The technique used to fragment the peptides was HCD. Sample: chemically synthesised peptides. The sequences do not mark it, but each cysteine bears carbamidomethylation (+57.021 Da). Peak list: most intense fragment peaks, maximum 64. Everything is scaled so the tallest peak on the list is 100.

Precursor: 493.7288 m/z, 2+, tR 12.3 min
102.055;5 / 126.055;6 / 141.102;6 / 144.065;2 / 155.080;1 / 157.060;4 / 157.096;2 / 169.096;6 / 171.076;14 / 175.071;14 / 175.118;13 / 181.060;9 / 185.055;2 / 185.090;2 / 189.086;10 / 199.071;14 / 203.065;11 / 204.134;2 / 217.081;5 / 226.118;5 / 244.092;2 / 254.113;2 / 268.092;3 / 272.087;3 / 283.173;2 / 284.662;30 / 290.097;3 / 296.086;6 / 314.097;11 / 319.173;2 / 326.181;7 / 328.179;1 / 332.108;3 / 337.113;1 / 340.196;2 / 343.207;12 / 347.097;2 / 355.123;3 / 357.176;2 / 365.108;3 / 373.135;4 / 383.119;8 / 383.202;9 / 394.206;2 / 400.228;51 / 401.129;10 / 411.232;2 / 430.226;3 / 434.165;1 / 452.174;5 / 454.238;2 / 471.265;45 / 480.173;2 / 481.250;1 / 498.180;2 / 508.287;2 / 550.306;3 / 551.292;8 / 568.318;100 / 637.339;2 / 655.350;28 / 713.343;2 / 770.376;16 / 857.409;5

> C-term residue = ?
R, arginine.

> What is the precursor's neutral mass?
985.443 Da, where the mass equals 2 times (m/z − 1.00728).

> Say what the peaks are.
175.118	y1 +R
343.207	y3 +PA
400.228	y4 +G
471.265	y5 +A
568.318	y6 +P
284.662	y6 2+
655.350	y7 +S
328.179	y7 2+
770.376	y8 +D
857.409	y9 +S
217.081	b2 +ES
332.108	b3 +D
326.181	y3-NH3
383.202	y4-NH3
454.238	y5-NH3
551.292	y6-NH3
637.339	y7-H2O
319.173	y7-H2O 2+
199.071	b2-H2O
314.097	b3-H2O
401.129	b4-H2O
498.180	b5-H2O
102.055	a1
189.086	a2
141.102	internal PA-CO
155.080	internal GP
157.096	internal SP-CO
169.096	internal PA
175.071	internal SD-CO
185.055	internal SD-H2O
185.090	internal SP
203.065	internal SD
226.118	internal PAG
272.087	internal SDS-H2O
290.097	internal SDS
394.206	internal PAGPA

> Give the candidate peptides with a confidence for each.
ESDSPAGPAR
Confidence: 99%

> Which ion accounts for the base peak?
The identity of the m/z 568.318 peak is y6: the last 6 residues (PAGPAR), charge 1+.

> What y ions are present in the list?
y1, y3, y4, y5, y6, y7, y8 and y9.

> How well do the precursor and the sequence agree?
The computed m/z is 493.7305; the error is therefore -3.5 ppm.

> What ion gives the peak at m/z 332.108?
That peak, m/z 332.108, is b3: the first 3 residues (ESD), charge 1+.